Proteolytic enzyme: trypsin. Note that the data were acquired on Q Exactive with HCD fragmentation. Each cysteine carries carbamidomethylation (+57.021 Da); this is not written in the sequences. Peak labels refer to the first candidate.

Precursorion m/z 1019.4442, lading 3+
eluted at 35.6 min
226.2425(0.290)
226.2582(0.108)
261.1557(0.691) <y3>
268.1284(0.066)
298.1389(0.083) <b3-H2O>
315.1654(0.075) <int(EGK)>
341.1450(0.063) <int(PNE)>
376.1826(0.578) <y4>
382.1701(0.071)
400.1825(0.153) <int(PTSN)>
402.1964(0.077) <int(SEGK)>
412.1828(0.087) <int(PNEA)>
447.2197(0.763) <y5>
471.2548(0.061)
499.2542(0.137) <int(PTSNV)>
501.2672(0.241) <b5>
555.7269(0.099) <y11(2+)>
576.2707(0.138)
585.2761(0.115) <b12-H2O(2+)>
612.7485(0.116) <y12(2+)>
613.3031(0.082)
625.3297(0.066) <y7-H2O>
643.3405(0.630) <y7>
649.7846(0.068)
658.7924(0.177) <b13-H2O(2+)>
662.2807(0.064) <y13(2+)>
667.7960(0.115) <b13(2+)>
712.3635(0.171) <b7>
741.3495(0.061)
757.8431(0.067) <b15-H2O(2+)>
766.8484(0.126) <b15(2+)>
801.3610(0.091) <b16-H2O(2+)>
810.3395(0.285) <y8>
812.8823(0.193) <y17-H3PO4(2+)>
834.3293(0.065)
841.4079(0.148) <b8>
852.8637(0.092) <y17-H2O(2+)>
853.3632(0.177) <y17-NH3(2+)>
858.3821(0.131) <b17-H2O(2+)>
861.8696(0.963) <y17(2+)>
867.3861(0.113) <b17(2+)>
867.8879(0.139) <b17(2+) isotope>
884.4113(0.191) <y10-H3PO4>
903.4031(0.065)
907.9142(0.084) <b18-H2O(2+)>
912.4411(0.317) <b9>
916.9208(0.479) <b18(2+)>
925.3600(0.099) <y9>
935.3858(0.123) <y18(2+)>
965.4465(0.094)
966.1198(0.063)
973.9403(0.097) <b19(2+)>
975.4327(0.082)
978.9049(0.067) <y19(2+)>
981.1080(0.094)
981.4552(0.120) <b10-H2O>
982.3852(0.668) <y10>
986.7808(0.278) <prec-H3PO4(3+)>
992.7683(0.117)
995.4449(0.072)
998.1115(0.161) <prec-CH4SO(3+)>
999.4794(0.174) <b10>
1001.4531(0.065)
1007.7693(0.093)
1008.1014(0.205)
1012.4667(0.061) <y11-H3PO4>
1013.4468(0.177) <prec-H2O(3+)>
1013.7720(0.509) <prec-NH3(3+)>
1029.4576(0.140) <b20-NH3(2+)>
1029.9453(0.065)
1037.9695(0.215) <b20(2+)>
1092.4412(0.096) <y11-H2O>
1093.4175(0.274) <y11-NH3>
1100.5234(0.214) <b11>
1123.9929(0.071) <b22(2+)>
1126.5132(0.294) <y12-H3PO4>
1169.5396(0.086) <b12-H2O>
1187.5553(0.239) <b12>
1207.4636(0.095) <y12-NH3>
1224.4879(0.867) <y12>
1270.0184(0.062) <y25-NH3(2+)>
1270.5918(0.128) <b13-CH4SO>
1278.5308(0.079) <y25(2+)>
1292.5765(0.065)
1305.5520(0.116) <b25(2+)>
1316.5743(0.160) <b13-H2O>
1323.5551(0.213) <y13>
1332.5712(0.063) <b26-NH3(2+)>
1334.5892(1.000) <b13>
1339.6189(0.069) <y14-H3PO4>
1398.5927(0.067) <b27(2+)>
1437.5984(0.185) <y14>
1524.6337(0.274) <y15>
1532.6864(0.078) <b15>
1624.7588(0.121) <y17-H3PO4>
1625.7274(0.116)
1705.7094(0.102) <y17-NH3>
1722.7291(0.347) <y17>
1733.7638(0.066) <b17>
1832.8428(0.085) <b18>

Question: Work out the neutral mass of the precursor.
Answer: 3055.311 Da. Working: subtract the proton mass 1.00728 from the m/z, then multiply by 3.

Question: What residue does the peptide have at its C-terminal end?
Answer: K, lysine.

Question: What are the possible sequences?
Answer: {"VSEGKPNEASTSM[+15.9949]PTSNVNQGDS[+79.9663]PVADGGK": "99%"}

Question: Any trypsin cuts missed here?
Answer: None.

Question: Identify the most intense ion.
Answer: m/z 1334.5892, ion b13, the first 13 residues (VSEGKPNEASTSM), charge 1+.

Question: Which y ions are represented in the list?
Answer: y3, y4, y5, y7, y8, y9, y10, y11, y12, y13, y14, y15, y17, y18, y19 and y25.